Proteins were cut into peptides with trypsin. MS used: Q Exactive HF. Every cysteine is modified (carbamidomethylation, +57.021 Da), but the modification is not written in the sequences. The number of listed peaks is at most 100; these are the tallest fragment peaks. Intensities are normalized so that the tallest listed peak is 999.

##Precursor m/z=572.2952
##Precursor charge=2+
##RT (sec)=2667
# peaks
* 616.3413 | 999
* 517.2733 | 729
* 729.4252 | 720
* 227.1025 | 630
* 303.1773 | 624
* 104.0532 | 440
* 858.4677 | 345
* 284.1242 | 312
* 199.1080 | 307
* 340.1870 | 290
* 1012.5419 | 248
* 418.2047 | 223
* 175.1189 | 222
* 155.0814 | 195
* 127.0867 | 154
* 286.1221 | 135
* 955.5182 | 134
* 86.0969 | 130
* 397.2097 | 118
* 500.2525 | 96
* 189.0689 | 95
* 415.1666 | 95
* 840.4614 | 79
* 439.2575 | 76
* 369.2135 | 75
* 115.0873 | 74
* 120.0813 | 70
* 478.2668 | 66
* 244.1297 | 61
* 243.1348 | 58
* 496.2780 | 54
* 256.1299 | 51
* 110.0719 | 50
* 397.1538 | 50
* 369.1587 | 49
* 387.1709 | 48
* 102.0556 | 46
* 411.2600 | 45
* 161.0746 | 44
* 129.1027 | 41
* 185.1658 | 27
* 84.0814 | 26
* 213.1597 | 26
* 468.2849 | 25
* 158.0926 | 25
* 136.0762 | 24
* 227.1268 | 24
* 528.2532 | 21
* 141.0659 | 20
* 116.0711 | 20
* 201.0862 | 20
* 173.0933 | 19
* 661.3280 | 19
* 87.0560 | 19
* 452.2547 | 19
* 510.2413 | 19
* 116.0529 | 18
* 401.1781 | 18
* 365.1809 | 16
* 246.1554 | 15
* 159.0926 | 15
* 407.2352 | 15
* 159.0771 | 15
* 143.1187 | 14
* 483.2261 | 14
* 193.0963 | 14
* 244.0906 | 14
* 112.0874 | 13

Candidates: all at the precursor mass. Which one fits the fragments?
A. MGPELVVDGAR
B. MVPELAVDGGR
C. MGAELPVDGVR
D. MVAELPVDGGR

A, MGPELVVDGAR.

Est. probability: 0.99
Fragment annotation: 86.0969 is imm L/I; 102.0556 is imm E; 104.0532 is imm M; 112.0874 is imm R-NH3; 127.0867 is internal GP-CO; 155.0814 is internal GP; 158.0926 is y1-NH3; 161.0746 is a2; 175.1189 is y1; 185.1658 is internal LV-CO; 189.0689 is b2; 199.1080 is internal PE-CO; 213.1597 is internal LV; 227.1025 is internal PE; 243.1348 is internal EL; 244.0906 is internal DGA; 246.1554 is y2; 284.1242 is internal GPE; 286.1221 is b3; 303.1773 is y3; 340.1870 is internal PEL; 387.1709 is a4; 397.1538 is b4-H2O; 397.2097 is internal GPEL; 401.1781 is y4-NH3; 415.1666 is b4; 418.2047 is y4; 439.2575 is internal PELV; 478.2668 is y9²⁺; 500.2525 is a5; 510.2413 is b5-H2O; 517.2733 is y5; 528.2532 is b5; 616.3413 is y6; 729.4252 is y7; 840.4614 is y8-H2O; 858.4677 is y8; 955.5182 is y9; 1012.5419 is y10